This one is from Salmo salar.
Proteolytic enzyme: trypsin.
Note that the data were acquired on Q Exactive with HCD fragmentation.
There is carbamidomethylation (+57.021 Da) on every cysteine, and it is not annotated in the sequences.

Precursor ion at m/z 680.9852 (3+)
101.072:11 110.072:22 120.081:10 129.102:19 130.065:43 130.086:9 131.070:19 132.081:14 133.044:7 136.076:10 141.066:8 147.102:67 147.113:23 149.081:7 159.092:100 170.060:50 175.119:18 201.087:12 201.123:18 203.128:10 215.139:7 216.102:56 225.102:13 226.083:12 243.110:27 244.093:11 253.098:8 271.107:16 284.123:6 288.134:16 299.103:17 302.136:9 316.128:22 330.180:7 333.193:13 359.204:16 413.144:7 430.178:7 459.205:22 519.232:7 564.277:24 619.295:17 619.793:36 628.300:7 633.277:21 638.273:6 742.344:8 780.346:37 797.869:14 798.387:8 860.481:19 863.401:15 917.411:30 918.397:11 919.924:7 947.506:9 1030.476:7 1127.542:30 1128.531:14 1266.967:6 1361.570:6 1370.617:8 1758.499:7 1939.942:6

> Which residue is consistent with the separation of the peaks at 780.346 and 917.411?
The difference is 137.065, which corresponds to histidine (H), residue mass 137.059.

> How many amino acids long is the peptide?
Residues: 16.

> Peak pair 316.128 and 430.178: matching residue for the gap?
The gap equals 114.050 and corresponds to asparagine (N), which has a residue mass of 114.043.

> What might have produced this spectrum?
* WENQLDQPLHFNCPSR - 0.99

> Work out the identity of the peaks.
m/z 101.072: Imm-Q
m/z 110.072: Imm-H
m/z 120.081: Imm-F
m/z 133.044: Imm-C(cam)
m/z 159.092: Imm-W
m/z 175.119: y(1)
m/z 226.083: internal EN-H2O
m/z 243.110: internal NQ
m/z 244.093: internal EN
m/z 288.134: a(2)
m/z 316.128: b(2)
m/z 359.204: y(3)
m/z 413.144: b(3)-NH3
m/z 430.178: b(3)
m/z 459.205: y(7)(2+)
m/z 519.232: y(4)
m/z 564.277: y(9)(2+)
m/z 619.295: y(10)-H2O(2+)
m/z 619.793: y(10)-NH3(2+)
m/z 628.300: y(10)(2+)
m/z 633.277: y(5)
m/z 742.344: y(12)(2+)
m/z 780.346: y(6)
m/z 797.869: y(13)-NH3(2+)
m/z 863.401: y(14)(2+)
m/z 917.411: y(7)
m/z 1030.476: y(8)
m/z 1127.542: y(9)
m/z 1370.617: y(11)

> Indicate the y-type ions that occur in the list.
y1, y3, y4, y5, y6, y7, y8, y9, y10, y11, y12 and y14.

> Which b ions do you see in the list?
b2 and b3.